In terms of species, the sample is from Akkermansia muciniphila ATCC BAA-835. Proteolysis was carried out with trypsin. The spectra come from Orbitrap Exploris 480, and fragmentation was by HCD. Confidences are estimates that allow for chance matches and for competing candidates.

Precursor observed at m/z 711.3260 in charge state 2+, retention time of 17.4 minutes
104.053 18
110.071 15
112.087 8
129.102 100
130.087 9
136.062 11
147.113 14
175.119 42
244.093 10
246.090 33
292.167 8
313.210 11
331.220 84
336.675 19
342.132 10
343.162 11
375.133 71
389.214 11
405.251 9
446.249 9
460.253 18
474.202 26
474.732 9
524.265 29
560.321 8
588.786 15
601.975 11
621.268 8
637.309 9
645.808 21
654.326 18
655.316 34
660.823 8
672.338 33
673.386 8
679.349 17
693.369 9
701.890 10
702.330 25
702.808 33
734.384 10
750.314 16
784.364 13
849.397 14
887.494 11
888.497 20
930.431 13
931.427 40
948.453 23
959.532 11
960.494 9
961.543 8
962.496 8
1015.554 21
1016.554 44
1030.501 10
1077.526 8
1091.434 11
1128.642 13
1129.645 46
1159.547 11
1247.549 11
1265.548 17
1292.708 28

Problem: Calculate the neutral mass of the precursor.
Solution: Take the m/z, subtract 1.00728, multiply what remains by 2, and you get 1420.637 Da.

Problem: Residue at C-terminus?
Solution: It is arginine (R).

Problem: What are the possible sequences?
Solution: MNEVFEPEDRR
Confidence: high

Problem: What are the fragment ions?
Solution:
104.053 → immonium M
112.087 → immonium R-NH3
175.119 → y1
244.093 → NE internal
246.090 → b2
313.210 → y2-H2O
331.220 → y2
336.675 → y5²⁺
342.132 → PED internal
343.162 → NEV internal
375.133 → b3
446.249 → y3
474.202 → b4
474.732 → y7²⁺
524.265 → y8²⁺
588.786 → y9²⁺
621.268 → b5
645.808 → y10²⁺
654.326 → y5-H2O
655.316 → y5-NH3
672.338 → y5
702.808 → precursor-NH3²⁺
750.314 → b6
784.364 → y6-NH3
931.427 → y7-NH3
948.453 → y7
1030.501 → y8-NH3
1091.434 → b9
1159.547 → y9-NH3
Another precursor seems to contribute: KYLGASQLVAGGGAK [z=2] - y1 147.113, b2 292.167, y5 389.214, b3 405.251, y6 460.253, y10 887.494, y12 1015.554, y13 1128.642